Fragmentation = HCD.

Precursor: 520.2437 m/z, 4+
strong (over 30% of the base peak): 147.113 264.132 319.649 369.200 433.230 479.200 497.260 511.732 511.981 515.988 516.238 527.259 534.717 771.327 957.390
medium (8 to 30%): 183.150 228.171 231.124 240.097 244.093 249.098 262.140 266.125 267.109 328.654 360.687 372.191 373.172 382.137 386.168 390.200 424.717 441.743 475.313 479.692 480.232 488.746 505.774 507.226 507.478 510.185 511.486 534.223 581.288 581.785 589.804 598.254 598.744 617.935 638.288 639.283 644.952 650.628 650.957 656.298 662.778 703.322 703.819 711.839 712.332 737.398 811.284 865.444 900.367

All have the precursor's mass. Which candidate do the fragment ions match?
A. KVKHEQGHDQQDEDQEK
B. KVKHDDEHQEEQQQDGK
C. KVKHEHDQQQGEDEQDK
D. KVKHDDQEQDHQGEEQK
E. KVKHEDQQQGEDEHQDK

Choice E (KVKHEDQQQGEDEHQDK). Count the b and y ions that match: 3 for A, 3 for B, 5 for C, 3 for D and 21 for E.

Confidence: firm
Peak assignments:
- 147.11: y1
- 228.17: b2
- 244.09: int. DQ
- 249.10: int. HE-H2O
- 262.14: y2
- 264.13: y4++
- 266.13: int. HQ
- 267.11: int. HE
- 319.65: y5-H2O++
- 328.65: y5++
- 360.69: b6-NH3++
- 369.20: b6++
- 372.19: y3-H2O
- 373.17: y3-NH3
- 382.14: int. HED
- 386.17: y6++
- 390.20: y3
- 424.72: b7-NH3++
- 433.23: b7++
- 475.31: b4-H2O
- 479.20: y8++
- 488.75: b8-NH3++
- 497.26: b8++
- 515.99: precursor-NH3++++
- 516.24: precursor-NH3++++ 13C
- 527.26: y4
- 534.22: y9-H2O++
- 534.72: y9-NH3++
- 581.29: b10-NH3++
- 581.79: b10-NH3++ 13C
- 589.80: b10++
- 598.25: y10-H2O++
- 598.74: y10-NH3++
- 638.29: y5-H2O
- 650.63: y16+++
- 650.96: y16+++ 13C
- 656.30: y5
- 662.78: y11-NH3++
- 703.32: b12-NH3++
- 703.82: b12-NH3++ 13C
- 711.84: b12++
- 737.40: b6
- 771.33: y6
- 865.44: b7
- 900.37: y7
- 957.39: y8